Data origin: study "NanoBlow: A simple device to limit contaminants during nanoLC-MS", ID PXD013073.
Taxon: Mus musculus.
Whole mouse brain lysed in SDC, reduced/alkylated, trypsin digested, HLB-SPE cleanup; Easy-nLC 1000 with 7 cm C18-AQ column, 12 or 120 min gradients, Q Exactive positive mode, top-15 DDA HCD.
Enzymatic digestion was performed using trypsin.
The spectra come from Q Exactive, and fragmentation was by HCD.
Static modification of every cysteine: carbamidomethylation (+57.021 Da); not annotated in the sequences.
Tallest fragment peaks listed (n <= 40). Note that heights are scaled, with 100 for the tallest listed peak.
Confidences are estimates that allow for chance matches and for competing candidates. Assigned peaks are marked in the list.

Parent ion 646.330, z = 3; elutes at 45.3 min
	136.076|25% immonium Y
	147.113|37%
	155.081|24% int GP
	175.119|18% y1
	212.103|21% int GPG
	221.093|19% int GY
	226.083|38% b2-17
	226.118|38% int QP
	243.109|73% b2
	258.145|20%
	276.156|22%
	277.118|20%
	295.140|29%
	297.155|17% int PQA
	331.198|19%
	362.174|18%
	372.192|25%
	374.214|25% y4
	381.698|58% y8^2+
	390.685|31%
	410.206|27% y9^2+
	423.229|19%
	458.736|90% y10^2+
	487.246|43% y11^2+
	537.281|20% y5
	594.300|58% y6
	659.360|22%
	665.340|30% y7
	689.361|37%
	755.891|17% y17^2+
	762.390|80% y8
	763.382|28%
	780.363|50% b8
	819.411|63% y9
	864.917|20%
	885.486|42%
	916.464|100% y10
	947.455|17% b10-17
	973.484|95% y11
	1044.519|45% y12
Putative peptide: NQPSPQAGLAGPGPAGYGAAR
Confidence in the match: firm
Mods: none; Calculated monoisotopic mass: 1935.9551 Da; Matched intensity: 74%; Species: Mus musculus; Observed mass: 1935.968 Da; Residues the ladder does not order: N1-Q2, P3-S4, P5-G8, G18-A20